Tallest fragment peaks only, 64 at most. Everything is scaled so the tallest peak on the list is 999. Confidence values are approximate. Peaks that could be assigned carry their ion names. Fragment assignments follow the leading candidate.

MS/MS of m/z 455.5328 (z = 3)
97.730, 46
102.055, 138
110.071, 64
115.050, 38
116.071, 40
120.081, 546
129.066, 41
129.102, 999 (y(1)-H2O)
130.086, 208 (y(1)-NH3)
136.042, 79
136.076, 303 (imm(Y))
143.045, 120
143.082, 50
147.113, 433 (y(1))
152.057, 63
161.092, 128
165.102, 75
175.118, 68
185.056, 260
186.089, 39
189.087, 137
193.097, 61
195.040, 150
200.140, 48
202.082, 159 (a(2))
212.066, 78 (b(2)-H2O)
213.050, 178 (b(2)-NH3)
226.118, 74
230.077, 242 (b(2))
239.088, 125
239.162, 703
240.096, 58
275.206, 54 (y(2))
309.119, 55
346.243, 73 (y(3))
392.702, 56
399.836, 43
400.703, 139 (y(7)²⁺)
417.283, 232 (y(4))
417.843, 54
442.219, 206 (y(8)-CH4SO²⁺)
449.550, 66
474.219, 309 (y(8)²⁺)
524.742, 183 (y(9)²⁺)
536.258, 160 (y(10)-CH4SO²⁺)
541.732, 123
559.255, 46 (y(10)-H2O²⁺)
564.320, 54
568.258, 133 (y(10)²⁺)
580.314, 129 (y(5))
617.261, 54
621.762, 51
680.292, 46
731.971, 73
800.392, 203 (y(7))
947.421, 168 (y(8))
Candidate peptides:
1) DNSTM[+15.9949]GYM[+31.9898]AAKK (prob. 90%)
Chemical formula: C54H89N15O22S2 | Monoisotopic mass: 1363.5748 Da | Error: +1.3 ppm | Backbone bonds with an ion: 9 of 11 | From protein: Heat shock protein HSP 90-alpha (HSP90AA1, P07900) | Protein positions: 621-632 | Species: Homo sapiens

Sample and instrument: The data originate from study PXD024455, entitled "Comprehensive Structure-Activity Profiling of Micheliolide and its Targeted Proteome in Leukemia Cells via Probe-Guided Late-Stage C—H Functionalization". Sample origin: Homo sapiens. The sample: strain: M9-ENL1; material: cell lysate; extract: neutravidin pull-down with biotinylated micheliolide probe. The peptides result from digestion with trypsin. Spectra were acquired by HCD fragmentation; the instrument was Q Exactive Plus.